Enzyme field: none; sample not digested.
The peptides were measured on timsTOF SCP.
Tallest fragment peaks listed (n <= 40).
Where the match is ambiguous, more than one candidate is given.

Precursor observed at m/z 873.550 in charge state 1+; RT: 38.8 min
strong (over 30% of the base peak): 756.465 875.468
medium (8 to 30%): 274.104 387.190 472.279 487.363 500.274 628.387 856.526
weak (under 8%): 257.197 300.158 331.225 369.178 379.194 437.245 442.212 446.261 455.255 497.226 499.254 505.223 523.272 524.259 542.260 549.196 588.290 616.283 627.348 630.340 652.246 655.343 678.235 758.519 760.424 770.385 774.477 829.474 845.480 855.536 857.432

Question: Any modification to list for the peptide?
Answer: Nope.

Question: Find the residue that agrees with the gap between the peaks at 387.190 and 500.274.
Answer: A difference of 113.084 is observed; it matches leucine or isoleucine (L/I), residue mass 113.084.

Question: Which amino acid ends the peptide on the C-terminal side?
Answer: The residue is valine (V).

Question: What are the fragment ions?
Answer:
| m/z | ion |
|---|---|
| 487.363 | y4 |
| 758.519 | y7 |
| 274.104 | b3 |
| 387.190 | b4 |
| 500.274 | b5 |
| 756.465 | b7 |
| 369.178 | b4-H2O |
| 472.279 | a5 |
| 855.536 | prec-H2O |
| 856.526 | prec-NH3 |
| 257.197 | int(KK) |

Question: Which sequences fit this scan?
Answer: DASLLKKV
Match confidence: very likely
Close rivals: nothing close

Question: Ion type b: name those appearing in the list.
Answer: b3, b4, b5 and b7.

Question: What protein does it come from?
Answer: Ataxin-10 (ATXN10, Q9UBB4), residues 446 to 453.

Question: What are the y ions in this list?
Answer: y4 and y7.